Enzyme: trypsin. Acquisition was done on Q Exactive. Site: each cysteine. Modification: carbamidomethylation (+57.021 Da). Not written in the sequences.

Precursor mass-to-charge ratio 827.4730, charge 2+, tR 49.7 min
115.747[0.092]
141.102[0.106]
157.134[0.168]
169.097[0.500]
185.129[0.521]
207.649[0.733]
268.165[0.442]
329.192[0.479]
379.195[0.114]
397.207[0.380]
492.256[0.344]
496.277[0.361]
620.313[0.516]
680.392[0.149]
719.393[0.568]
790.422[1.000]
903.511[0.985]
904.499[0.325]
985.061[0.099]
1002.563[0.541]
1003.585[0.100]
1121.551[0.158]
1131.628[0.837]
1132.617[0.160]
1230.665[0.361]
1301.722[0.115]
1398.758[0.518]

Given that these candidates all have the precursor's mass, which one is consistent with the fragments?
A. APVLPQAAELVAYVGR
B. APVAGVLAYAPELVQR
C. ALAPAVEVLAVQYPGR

Best fit: C
The number of matched b and y ions is 2 for A, 2 for B and 12 for C.

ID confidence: firm
Peak identities:
141.102	int(AP-CO)
157.134	a2
169.097	int(AP)
185.129	b2
268.165	int(PAV)
329.192	y3
397.207	int(PAVE)
492.256	y4
496.277	int(PAVEV)
620.313	y5
719.393	y6
790.422	y7
903.511	y8
1002.563	y9
1131.628	y10
1230.665	y11
1301.722	y12
1398.758	y13